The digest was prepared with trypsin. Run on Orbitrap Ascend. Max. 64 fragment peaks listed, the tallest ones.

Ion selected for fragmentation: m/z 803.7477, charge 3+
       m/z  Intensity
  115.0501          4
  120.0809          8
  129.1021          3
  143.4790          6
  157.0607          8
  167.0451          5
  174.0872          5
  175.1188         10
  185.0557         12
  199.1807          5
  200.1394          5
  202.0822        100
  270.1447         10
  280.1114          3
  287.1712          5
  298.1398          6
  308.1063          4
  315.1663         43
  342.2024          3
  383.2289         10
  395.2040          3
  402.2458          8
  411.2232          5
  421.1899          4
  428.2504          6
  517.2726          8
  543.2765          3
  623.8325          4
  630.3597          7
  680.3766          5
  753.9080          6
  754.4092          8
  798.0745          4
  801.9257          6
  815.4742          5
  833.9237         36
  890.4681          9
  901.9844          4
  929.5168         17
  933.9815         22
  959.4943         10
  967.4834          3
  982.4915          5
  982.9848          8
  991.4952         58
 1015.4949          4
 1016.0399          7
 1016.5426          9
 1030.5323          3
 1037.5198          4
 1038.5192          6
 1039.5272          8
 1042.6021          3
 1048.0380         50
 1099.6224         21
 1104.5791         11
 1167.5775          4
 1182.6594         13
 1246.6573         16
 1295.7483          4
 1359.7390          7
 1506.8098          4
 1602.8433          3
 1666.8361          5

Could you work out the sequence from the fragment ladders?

Precursor record: m/z 803.7477 | charge 3+ | neutral mass 2408.221 Da.

y series, C-terminal end first, starting from the mass of water plus a proton (19.018):
y1 175.1188: +156.1010 = R
y3 402.2458: +227.1270 = tentatively A + R, or L/I + N, or Q + V, order unknown
y4 517.2726: +115.0268 = D
y5 630.3597: +113.0871 = L/I
y6 815.4742: +185.1145 = K(+57.02)
y7 929.5168: +114.0426 = N
y8 1042.6021: +113.0853 = L/I
y9 1099.6224: +57.0203 = G
y10 1246.6573: +147.0349 = M(+15.99)
y11 1359.7390: +113.0817 = L/I
y12 1506.8098: +147.0708 = F
y13 1666.8361: +160.0263 = C(+57.02)
The last y ion falls 742.39 short of MH+, which corresponds to residues left unassigned

From the N-terminus, the b series, with one proton (1.007) as its origin:
b2 202.0822: +201.0749 = tentatively N + S, order unknown
b3 315.1663: +113.0841 = L/I
b4 428.2504: +113.0841 = L/I
b5 543.2765: +115.0261 = D

Between the cleavages of b 543.2765 and y 1666.8361, by the precursor mass: 200.12 = tentatively L/I + S, or T + V, order unknown

These steps get as far as <201.0749>LLD<200.12>C[Carbamidomethyl]FLM[Oxidation]GLNK[Carbamidomethyl]LD<227.1270>R, leaving the gaps open. L is written for L/I.

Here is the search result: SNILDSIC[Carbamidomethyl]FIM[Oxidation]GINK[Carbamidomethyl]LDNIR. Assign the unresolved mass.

201.0749 Da is SN, whose residues add up to 201.075.
200.12 Da is SI, whose residues add up to 200.116.
227.1270 Da is NI, whose residues add up to 227.127.
Total: 2408.219 Da calculated, 2408.221 Da from the precursor.

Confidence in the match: fairly confident
Labelled peaks:
- b_2, 202.0822
- y_16^2+, 991.4952
- y_17^2+, 1048.0380
- b_3, 315.1663
- y_13^2+, 833.9237
- y_15^2+, 933.9815
- y_9, 1099.6224
- y_7, 929.5168
- y_10, 1246.6573
- y_10-CH4SO, 1182.6594
- b_2-NH3, 185.0557
- y_18^2+, 1104.5791
- y_1, 175.1188
- y_16-CH4SO^2+, 959.4943
- y_17-CH4SO^2+ 13C, 1016.5426
- y_14^2+, 890.4681
- y_3, 402.2458
- y_4, 517.2726
- y_12^2+ 13C, 754.4092
- Imm-F, 120.0809
- y_17-NH3^2+, 1039.5272
- y_16-NH3^2+, 982.9848
- y_5, 630.3597
- y_11, 1359.7390
- y_17-CH4SO^2+, 1016.0399
- b_4, 428.2504
- y_12^2+, 753.9080
- y_13-CH4SO^2+, 801.9257
- b_3-NH3, 298.1398
- a_2, 174.0872
- y_11^2+, 680.3766
- a_3, 287.1712
- b_4-NH3, 411.2232
- y_13, 1666.8361
- y_6, 815.4742
- y_16-H2O^2+, 982.4915
- y_15-CH4SO^2+, 901.9844
- y_10^2+, 623.8325
- y_11-CH4SO, 1295.7483
- internal IC[Carbamidomethyl]F, 421.1899
- precursor-NH3^3+, 798.0745
- y_12, 1506.8098
- internal C[Carbamidomethyl]F, 308.1063
- y_8, 1042.6021
- b_5, 543.2765
- internal C[Carbamidomethyl]F-CO, 280.1114
- internal ILD, 342.2024
- y_13-CH4SO, 1602.8433